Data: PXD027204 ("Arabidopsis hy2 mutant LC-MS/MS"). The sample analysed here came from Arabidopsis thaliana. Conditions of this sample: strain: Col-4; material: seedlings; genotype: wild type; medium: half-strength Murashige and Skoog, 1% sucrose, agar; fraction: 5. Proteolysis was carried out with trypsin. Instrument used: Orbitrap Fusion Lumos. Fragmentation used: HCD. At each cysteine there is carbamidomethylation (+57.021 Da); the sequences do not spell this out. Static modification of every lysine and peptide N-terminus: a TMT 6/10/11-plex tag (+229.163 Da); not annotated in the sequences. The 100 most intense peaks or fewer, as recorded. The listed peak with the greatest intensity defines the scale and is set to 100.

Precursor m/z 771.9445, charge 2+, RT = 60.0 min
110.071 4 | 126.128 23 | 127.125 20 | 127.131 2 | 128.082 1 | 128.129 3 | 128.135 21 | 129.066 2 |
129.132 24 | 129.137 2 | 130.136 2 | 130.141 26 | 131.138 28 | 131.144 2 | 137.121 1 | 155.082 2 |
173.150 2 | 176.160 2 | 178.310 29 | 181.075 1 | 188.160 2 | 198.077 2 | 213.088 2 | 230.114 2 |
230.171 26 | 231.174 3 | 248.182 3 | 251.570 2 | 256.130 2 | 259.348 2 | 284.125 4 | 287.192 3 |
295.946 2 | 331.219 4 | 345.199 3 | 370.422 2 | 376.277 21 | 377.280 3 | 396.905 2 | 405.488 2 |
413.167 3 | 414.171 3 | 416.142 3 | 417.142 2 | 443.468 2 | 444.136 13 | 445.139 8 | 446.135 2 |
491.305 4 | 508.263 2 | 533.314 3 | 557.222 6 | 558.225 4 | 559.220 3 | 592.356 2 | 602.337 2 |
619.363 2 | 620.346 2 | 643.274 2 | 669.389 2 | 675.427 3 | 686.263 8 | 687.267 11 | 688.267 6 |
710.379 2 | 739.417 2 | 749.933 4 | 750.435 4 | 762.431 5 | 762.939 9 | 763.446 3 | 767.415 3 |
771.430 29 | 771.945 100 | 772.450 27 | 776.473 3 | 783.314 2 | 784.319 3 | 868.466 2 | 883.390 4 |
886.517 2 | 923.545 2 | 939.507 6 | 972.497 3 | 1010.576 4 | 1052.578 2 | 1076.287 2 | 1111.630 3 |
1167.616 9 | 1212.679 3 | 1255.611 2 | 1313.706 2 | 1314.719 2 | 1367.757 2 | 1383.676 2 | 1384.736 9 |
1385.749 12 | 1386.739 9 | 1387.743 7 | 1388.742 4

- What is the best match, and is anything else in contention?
  TTTSFTALDK
Conf.: very high

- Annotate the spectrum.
  126.128 reporter ion
127.125 reporter ion
127.131 reporter ion
128.129 reporter ion
128.135 reporter ion
129.132 reporter ion
129.137 reporter ion
130.136 reporter ion
130.141 reporter ion
131.138 reporter ion
131.144 reporter ion
230.171 intact tag
231.174 intact tag iso1
331.219 b1
376.277 y1
377.280 y1 iso1
491.305 y2
533.314 b3
592.356 a4
602.337 b4-H2O
620.346 b4
675.427 y4
739.417 a5
762.939 p-H2O++
763.446 p-H2O++ iso1
767.415 b5
771.945 p++
772.450 p++ iso1
776.473 y5
868.466 b6
923.545 y6
939.507 b7
1010.576 y7
1052.578 b8
1111.630 y8
1167.616 b9
1212.679 y9